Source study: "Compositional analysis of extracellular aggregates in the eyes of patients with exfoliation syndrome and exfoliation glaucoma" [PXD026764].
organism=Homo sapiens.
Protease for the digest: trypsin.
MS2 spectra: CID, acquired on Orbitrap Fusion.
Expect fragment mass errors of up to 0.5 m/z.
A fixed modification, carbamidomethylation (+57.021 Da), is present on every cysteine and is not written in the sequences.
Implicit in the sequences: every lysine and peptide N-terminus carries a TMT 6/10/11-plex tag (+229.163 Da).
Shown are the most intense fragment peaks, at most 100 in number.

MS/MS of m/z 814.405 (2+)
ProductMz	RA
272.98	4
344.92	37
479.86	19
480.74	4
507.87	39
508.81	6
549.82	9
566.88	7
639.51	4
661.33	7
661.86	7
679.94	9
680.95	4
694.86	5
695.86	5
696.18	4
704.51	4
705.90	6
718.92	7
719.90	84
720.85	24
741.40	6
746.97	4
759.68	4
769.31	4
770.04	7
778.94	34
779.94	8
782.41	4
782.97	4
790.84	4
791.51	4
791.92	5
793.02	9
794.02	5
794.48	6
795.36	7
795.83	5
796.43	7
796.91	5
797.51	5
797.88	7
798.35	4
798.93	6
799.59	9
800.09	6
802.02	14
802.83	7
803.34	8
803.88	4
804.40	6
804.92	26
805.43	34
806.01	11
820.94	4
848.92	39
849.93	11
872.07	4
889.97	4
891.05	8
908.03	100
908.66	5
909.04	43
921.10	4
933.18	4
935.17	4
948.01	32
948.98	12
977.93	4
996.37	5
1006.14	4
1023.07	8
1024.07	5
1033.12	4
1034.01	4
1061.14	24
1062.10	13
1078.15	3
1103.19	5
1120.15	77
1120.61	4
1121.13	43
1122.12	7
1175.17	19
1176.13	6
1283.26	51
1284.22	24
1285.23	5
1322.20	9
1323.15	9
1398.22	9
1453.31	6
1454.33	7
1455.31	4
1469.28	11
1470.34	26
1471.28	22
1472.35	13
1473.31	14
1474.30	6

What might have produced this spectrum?
DYPDEVINFMR (confidence 99%)

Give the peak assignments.
344.92 b1 | 479.86 a2 | 507.87 b2 | 508.81 b2 13C | 549.82 y4-17 | 566.88 y4 | 679.94 y5 | 680.95 y5 13C | 719.90 b4 | 720.85 b4 13C | 778.94 y6 | 779.94 y6 13C | 805.43 prec-18(2+) | 848.92 b5 | 849.93 b5 13C | 891.05 y7-17 | 908.03 y7 | 948.01 b6 | 948.98 b6 13C | 1006.14 y8-17 | 1023.07 y8 | 1024.07 y8 13C | 1061.14 b7 | 1062.10 b7 13C | 1103.19 y9-17 | 1120.15 y9 | 1175.17 b8 | 1176.13 b8 13C | 1283.26 y10 | 1284.22 y10 13C | 1322.20 b9 | 1323.15 b9 13C | 1453.31 b10

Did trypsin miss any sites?
Zero missed sites.

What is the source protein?
Semaphorin-3F (SEMA3F, Q13275), residues 426 to 436.

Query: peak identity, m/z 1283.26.
The peak at m/z 1283.26 belongs to y10, i.e. the last 10 residues (YPDEVINFMR), charge 1+.

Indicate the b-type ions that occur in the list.
b1, b2, b4, b5, b6, b7, b8, b9 and b10.